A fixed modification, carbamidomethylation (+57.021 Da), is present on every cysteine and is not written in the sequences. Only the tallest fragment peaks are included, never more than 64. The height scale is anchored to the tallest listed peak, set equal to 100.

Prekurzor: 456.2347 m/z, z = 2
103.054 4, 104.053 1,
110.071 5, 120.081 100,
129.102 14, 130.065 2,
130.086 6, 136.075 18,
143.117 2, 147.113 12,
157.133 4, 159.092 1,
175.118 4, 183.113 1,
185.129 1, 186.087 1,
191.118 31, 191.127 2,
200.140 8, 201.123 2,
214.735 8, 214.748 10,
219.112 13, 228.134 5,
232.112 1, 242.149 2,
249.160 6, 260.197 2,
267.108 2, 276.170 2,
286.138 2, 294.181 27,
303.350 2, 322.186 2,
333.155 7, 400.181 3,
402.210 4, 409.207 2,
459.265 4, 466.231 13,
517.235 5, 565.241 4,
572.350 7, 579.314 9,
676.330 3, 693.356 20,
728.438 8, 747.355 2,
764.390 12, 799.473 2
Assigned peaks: 120.081 [imm. F]; 129.102 [y1-H2O]; 130.086 [y1-NH3]; 147.113 [y1]; 186.087 [internal-AN]; 191.118 [a2]; 200.140 [internal-NL-CO]; 219.112 [b2]; 228.134 [internal-NL]; 276.170 [y2-H2O]; 286.138 [internal-LGD]; 294.181 [y2]; 333.155 [b3]; 400.181 [internal-NLGD]; 409.207 [y3]; 466.231 [y4]; 579.314 [y5]; 676.330 [y6-NH3]; 693.356 [y6]; 764.390 [y7]
Candidate peptides: {"FANLGDFK": "99%"}
Chemical formula: C43H62N10O12 | Theoretical neutral mass: 910.4549 Da | Mass error: -0.0 ppm | Intensity explained: 71%

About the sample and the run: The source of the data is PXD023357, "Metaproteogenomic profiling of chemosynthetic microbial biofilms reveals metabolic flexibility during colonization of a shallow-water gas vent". Conditions of this sample: organism: microbial mat metagenome (Epsilon- and Gammaproteobacteria); material: filamentous microbial biofilm; setting: shallow-water marine gas vent, about 3 m depth; extract: total protein, Laemmli buffer and urea, in-gel trypsin digest; method: label-free nanoLC-MS/MS, C18, Q Exactive HF, data-dependent acquisition. The enzyme used for digestion was trypsin.